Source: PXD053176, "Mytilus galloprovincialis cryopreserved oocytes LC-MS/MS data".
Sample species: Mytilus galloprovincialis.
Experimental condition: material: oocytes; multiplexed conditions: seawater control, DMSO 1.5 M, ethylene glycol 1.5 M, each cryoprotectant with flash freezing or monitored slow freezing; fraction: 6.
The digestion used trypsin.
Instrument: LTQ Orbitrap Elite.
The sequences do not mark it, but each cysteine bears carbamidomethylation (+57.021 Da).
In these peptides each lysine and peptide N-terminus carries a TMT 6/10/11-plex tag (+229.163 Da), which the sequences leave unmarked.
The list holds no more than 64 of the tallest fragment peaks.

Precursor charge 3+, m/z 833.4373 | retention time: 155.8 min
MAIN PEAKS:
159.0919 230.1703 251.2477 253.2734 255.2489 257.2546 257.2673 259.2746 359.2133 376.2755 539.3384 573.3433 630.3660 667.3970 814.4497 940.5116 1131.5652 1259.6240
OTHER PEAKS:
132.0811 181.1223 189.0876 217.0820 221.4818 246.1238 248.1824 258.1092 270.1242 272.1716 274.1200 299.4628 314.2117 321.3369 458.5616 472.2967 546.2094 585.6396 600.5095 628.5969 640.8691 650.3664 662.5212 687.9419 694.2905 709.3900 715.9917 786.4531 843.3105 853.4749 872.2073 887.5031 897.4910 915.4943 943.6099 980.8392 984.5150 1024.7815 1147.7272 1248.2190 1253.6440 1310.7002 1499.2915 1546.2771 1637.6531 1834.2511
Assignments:
376.2755 y1 +K
539.3384 y2 +Y
667.3970 y3 +Q
853.4749 y4 +W
940.5116 y5 +S
359.2133 b1 +E
472.2967 b2 +L
573.3433 b3 +T
630.3660 b4 +G
814.4497 b6 +PS
915.4943 b7 +T
1131.5652 b9 +SE
1259.6240 b10 +Q
650.3664 y3-NH3
897.4910 b7-H2O
984.5150 b8-H2O
786.4531 a6
887.5031 a7
159.0919 imm(W)
230.1703 cleaved tag
Peptide candidates:
* ELTGPSTSEQWLSWQYK | 99%
Modified residues: only the fixed ones
Chemical formula: C109[13C]8H174N24[15N]2O34
Calculated monoisotopic mass: 2497.2895 Da
Matched intensity: 46%
Bonds covered: 13 of 16
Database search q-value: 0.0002
Observed mass: 2497.290 Da